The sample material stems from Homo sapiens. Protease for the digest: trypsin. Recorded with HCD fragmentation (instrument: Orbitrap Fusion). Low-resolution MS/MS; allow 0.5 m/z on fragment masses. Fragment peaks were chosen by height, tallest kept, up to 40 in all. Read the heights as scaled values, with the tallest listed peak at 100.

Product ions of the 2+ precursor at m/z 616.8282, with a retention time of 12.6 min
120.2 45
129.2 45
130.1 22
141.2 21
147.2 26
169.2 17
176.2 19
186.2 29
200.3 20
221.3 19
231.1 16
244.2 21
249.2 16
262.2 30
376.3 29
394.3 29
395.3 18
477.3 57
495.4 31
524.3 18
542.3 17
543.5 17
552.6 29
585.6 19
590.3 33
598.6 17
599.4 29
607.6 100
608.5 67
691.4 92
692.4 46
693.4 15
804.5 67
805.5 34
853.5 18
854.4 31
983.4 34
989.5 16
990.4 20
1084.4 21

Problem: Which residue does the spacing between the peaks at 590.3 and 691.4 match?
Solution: A gap of 101.1 fits threonine (T), residue mass 101.0.

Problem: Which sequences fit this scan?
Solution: ENK[Carbamidomethyl]ITITNDK, strong, 90%

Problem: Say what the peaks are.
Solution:
precursor-H2O 2+	607.6
y6	691.4
y7	804.5
y4	477.3
y6 iso1	692.4
y1-H2O	129.2
y7 iso1	805.5
y5	590.3
y8 2+	495.4
y2	262.2
y3	376.3
y9 2+	552.6
y1	147.2
b2	244.2
b4-H2O	524.3
y9-H2O 2+	543.5
b4	542.3
y8	989.5

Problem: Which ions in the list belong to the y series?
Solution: y1, y2, y3, y4, y5, y6, y7, y8 and y9.

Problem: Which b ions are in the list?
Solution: b2 and b4.

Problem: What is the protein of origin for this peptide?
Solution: Heat shock-related 70 kDa protein 2 (HSPA2, P54652), residues 501 to 510 (other genes whose proteins hold it: 1).